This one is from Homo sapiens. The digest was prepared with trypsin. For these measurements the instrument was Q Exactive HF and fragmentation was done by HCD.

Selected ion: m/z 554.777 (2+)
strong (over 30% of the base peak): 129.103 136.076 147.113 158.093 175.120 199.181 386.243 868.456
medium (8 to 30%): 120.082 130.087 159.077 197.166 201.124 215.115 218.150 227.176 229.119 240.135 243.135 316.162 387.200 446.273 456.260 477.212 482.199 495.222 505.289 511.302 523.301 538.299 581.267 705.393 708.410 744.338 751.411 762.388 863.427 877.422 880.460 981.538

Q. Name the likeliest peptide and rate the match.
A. TGGEHVYFAK
Posterior probability: 99%
Alternatives: n/a

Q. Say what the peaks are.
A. 129.103 [y1-H2O]; 147.113 [y1]; 136.076 [immonium Y]; 218.150 [y2]; 201.124 [y2-NH3]; 130.087 [y1-NH3]; 120.082 [immonium F]; 581.267 [b6]; 482.199 [b5]; 744.338 [b7]; 159.077 [b2]
Likely co-fragmented peptide: LLEVEHPAAK (2+, m/z 553.82): 227.176 [b2]; 386.243 [y4]; 523.301 [y5]; 751.411 [y7]; 880.460 [y8]